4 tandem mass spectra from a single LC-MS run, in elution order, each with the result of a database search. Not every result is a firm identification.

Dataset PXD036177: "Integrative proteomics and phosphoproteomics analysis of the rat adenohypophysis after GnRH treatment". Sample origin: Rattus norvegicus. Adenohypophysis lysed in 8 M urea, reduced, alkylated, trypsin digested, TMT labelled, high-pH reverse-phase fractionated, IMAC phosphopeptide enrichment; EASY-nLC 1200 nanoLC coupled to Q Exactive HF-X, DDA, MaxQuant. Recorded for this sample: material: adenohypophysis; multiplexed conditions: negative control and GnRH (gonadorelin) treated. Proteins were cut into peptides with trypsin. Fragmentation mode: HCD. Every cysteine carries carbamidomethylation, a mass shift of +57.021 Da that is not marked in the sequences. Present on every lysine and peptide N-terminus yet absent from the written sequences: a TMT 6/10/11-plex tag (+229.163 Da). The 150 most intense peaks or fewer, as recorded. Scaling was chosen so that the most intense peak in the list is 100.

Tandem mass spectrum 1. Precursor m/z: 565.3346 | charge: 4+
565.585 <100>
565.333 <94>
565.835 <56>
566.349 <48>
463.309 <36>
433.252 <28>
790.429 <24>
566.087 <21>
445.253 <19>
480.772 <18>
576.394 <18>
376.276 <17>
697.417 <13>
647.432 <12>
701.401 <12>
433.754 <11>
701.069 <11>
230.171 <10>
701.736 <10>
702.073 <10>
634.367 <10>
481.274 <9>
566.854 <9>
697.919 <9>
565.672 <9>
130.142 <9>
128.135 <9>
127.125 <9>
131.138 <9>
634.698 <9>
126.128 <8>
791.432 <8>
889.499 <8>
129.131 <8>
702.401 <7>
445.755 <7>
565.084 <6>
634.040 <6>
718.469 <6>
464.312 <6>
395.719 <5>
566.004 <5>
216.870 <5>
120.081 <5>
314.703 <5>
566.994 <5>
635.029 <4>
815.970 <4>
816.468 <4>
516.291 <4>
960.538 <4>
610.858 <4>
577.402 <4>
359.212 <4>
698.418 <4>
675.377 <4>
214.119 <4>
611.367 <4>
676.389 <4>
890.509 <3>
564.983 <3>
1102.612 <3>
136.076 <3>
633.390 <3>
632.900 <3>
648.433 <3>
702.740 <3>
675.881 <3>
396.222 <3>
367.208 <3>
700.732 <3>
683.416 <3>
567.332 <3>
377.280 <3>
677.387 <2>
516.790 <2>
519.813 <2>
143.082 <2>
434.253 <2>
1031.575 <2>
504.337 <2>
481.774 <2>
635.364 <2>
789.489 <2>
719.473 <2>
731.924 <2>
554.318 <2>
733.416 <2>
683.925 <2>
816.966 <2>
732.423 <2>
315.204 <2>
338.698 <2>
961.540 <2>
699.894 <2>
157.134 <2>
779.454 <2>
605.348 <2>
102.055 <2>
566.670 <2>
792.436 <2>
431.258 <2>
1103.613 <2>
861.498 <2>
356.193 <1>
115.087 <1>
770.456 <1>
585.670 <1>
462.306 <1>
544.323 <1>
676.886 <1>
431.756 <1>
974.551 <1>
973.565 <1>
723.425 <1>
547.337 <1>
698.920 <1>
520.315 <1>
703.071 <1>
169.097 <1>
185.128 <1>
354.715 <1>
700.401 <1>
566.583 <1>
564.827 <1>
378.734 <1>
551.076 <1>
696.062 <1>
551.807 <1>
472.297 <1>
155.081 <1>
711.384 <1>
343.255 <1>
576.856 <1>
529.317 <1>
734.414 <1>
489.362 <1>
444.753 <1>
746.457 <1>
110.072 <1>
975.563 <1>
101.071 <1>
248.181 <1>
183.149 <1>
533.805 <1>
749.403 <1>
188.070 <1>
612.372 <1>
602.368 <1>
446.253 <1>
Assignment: EIRPALELLEPIEQK with a sodium ion in place of a proton (+21.982 Da) (unlocalised), probable
From protein: Rab GDP dissociation inhibitor beta (Gdi2, P50399) | Position in protein: 365-379
Assigned peaks: 101.07 [imm. Q], 102.06 [imm. E], 126.13 [tag reporter], 127.13 [tag reporter], 128.14 [tag reporter], 129.13 [tag reporter], 130.14 [tag reporter], 131.14 [tag reporter], 230.17 [intact tag], 314.70 [b3^2+], 315.20 [b3^2+ iso1], 354.72 [b4-NH3^2+], 359.21 [b1], 376.28 [y1], 377.28 [y1 iso1], 433.25 [y5^2+], 433.75 [y5^2+ iso1], 434.25 [y5^2+ iso2], 472.30 [b2], 504.34 [y2], 519.81 [b7^2+], 520.32 [b7^2+ iso1], 554.32 [y7^2+], 565.33 [prec^4+], 565.59 [prec^4+ iso1], 565.84 [prec^4+ iso2], 566.09 [prec^4+ iso3], 610.86 [y8^2+], 632.90 [b9^2+], 634.04 [y14^3+], 675.38 [y9^2+], 675.88 [y9^2+ iso1], 676.39 [y9^2+ iso2], 676.89 [y9^2+ iso3], 697.42 [b10^2+], 697.92 [b10^2+ iso1], 698.42 [b10^2+ iso2], 698.92 [b10^2+ iso3], 731.92 [y10^2+], 732.42 [y10^2+ iso1], 779.45 [b5-NH3], 815.97 [y12^2+], 816.47 [y12^2+ iso1], 816.97 [y12^2+ iso2]

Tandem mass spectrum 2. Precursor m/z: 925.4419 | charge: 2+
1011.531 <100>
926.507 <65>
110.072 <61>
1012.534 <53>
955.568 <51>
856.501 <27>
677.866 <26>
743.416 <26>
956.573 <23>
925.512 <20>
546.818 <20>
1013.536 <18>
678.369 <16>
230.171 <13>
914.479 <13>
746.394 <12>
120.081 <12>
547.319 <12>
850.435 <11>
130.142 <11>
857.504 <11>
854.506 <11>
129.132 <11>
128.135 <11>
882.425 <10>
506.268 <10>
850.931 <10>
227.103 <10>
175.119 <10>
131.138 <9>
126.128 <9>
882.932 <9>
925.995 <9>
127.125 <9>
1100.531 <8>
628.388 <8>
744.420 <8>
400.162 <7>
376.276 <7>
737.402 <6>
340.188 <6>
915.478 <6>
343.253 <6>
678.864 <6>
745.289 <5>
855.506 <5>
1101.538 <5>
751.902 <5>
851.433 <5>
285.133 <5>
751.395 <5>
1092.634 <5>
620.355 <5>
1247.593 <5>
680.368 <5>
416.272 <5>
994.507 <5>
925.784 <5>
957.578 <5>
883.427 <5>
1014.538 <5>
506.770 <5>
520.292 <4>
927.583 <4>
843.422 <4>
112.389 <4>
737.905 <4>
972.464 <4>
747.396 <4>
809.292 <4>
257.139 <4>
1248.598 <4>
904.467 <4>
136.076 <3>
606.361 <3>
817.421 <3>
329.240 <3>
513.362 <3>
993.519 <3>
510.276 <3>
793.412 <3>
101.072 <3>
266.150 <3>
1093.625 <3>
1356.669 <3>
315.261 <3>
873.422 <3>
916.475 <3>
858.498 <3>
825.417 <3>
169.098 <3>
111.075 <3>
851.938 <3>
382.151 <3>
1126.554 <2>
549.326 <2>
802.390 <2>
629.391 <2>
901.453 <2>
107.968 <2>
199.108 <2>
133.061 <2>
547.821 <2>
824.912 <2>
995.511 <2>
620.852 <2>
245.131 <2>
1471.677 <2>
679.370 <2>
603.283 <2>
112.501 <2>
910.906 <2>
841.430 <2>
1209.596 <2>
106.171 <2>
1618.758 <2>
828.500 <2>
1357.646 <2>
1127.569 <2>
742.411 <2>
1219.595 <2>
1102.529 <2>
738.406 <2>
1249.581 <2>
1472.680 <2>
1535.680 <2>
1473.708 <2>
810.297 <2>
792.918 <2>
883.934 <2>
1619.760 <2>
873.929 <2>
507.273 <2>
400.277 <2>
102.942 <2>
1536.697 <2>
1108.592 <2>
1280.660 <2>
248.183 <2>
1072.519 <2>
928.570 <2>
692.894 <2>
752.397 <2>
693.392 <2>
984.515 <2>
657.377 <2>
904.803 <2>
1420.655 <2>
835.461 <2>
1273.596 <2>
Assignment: ATFMYEQFPELMN, uncertain
Assigned peaks: 101.07 [imm. Q], 120.08 [imm. F], 126.13 [tag reporter], 127.13 [tag reporter], 128.14 [tag reporter], 129.13 [tag reporter], 130.14 [tag reporter], 131.14 [tag reporter], 133.06 [y1], 136.08 [imm. Y], 230.17 [intact tag], 549.33 [b3], 603.28 [y5], 680.37 [b4], 825.42 [b5-H2O], 843.42 [b5], 972.46 [b6], 1100.53 [b7], 1101.54 [b7 iso1], 1247.59 [b8], 1248.60 [b8 iso1], 1473.71 [b10]

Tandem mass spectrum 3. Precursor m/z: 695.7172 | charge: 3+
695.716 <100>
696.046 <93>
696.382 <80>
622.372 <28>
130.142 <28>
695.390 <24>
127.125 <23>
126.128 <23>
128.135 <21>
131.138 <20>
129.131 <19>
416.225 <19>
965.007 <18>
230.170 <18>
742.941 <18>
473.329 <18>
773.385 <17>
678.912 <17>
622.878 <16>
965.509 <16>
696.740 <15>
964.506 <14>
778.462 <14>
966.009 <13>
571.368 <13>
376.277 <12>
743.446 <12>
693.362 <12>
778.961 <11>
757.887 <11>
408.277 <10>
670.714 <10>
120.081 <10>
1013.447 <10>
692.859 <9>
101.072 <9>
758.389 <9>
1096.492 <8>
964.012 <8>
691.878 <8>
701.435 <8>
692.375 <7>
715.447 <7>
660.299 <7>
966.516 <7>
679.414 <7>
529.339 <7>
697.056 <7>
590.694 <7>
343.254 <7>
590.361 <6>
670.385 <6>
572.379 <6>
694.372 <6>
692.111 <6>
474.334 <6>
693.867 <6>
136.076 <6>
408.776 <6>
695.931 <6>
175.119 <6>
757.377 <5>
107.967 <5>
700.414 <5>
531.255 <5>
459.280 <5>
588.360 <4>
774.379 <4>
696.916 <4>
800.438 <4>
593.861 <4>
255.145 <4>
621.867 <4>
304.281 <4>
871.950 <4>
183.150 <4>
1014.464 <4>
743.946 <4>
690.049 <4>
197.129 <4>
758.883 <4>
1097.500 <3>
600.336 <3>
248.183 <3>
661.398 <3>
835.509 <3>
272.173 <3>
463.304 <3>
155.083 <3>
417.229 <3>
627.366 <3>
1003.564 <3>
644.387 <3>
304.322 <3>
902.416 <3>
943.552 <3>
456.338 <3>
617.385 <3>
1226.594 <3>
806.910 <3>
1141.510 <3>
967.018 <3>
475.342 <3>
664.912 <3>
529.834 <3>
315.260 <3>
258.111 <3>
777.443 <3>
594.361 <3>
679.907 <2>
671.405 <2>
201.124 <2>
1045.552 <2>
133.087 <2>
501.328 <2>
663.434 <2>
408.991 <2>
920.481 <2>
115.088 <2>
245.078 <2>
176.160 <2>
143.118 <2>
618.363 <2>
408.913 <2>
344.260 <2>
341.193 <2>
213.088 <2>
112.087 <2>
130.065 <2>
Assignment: LLDEWFTLDEVPK and a sodium ion in place of a proton (+21.982 Da), position not fixed by the fragments, probable
Assigned peaks: 120.08 [imm. F], 126.13 [tag reporter], 127.13 [tag reporter], 128.14 [tag reporter], 129.13 [tag reporter], 130.14 [tag reporter], 131.14 [tag reporter], 230.17 [intact tag], 315.26 [a1], 343.25 [b1], 344.26 [b1 iso1], 376.28 [y1], 456.34 [b2], 473.33 [y2], 474.33 [y2 iso1], 571.37 [b3], 600.34 [y8^2+], 690.05 [prec-NH3^3+], 693.36 [y9^2+], 693.87 [y9^2+ iso1], 694.37 [y9^2+ iso2], 695.72 [prec^3+], 696.05 [prec^3+ iso1], 696.38 [prec^3+ iso2], 700.41 [b4], 701.44 [y4], 757.89 [y10^2+], 758.39 [y10^2+ iso1], 871.95 [y12^2+]

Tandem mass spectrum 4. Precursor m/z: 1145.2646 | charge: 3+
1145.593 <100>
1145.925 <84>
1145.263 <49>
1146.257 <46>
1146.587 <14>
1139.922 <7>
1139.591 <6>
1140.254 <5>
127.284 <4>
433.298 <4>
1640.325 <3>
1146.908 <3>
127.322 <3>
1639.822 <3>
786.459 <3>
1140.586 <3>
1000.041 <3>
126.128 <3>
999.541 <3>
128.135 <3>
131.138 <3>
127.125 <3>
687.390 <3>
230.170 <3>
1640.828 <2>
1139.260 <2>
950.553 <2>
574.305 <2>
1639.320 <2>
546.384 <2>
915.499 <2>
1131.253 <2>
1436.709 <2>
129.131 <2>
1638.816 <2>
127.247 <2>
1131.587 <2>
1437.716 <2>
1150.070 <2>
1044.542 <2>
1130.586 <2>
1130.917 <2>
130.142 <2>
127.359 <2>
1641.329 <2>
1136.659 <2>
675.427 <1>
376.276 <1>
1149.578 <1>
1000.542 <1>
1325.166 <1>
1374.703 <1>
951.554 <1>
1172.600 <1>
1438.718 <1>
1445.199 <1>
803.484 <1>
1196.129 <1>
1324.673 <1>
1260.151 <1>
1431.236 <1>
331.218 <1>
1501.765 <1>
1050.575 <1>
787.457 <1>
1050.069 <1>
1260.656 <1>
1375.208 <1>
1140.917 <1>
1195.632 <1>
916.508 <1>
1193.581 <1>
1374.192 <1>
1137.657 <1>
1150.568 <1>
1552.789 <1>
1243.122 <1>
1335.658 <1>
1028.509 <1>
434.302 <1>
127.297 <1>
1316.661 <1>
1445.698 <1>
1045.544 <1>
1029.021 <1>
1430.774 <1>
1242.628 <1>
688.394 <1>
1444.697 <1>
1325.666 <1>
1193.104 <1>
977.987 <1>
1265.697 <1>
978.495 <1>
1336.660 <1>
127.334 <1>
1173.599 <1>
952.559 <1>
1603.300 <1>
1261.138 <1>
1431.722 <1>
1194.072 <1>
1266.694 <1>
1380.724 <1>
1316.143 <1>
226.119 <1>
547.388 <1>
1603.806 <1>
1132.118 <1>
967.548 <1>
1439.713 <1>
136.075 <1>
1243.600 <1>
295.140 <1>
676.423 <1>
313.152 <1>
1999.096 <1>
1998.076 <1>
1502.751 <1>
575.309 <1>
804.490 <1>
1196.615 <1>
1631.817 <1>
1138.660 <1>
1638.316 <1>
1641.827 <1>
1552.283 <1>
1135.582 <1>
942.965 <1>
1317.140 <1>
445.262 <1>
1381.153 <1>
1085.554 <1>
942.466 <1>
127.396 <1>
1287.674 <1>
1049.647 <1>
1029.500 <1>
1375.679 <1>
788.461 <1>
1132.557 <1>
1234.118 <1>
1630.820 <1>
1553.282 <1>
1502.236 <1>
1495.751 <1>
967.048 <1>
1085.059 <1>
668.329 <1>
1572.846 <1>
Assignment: TNEIVEEQYTPQSLATLESVFQELGK, carrying a sodium ion in place of a proton (+21.982 Da) at an undetermined site, probable
Assigned peaks: 126.13 [tag reporter], 127.13 [tag reporter], 128.14 [tag reporter], 129.13 [tag reporter], 130.14 [tag reporter], 131.14 [tag reporter], 136.08 [imm. Y], 226.12 [int PQ], 230.17 [intact tag], 295.14 [int PQS-H2O], 313.15 [int PQS], 331.22 [b1], 376.28 [y1], 433.30 [y2], 434.30 [y2 iso1], 445.26 [b2], 546.38 [y3], 547.39 [y3 iso1], 574.31 [b3], 575.31 [b3 iso1], 675.43 [y4], 687.39 [b4], 688.39 [b4 iso1], 786.46 [b5], 787.46 [b5 iso1], 788.46 [b5 iso2], 803.48 [y5], 804.49 [y5 iso1], 915.50 [b6], 916.51 [b6 iso1], 950.55 [y6], 951.55 [y6 iso1], 952.56 [y6 iso2], 999.54 [y16^2+], 1000.04 [y16^2+ iso1], 1000.54 [y16^2+ iso2], 1044.54 [b7], 1045.54 [b7 iso1], 1050.07 [y17^2+], 1050.58 [y17^2+ iso1], 1136.66 [y8], 1137.66 [y8 iso1], 1138.66 [y8 iso2], 1139.26 [prec-H2O^3+], 1139.59 [prec-NH3^3+], 1139.92 [prec-NH3^3+ iso1], 1140.25 [prec-NH3^3+ iso2], 1140.59 [prec-NH3^3+ iso3], 1145.26 [prec^3+], 1145.59 [prec^3+ iso1], 1145.93 [prec^3+ iso2], 1146.26 [prec^3+ iso3], 1172.60 [b8], 1173.60 [b8 iso1], 1195.63 [y19^2+], 1196.13 [y19^2+ iso1], 1260.15 [y20^2+], 1260.66 [y20^2+ iso1], 1287.67 [y9], 1316.14 [y21-NH3^2+], 1324.67 [y21^2+], 1325.17 [y21^2+ iso1], 1325.67 [y21^2+ iso2], 1335.66 [b9], 1336.66 [b9 iso1], 1374.19 [y22^2+], 1374.70 [y22^2+ iso1], 1375.21 [y22^2+ iso2], 1436.71 [b10], 1437.72 [b10 iso1], 1438.72 [b10 iso2], 1439.71 [b10 iso3], 1552.28 [y25^2+], 1552.79 [y25^2+ iso1], 1553.28 [y25^2+ iso2], 1572.85 [y12], 1998.08 [y16], 1999.10 [y16 iso1]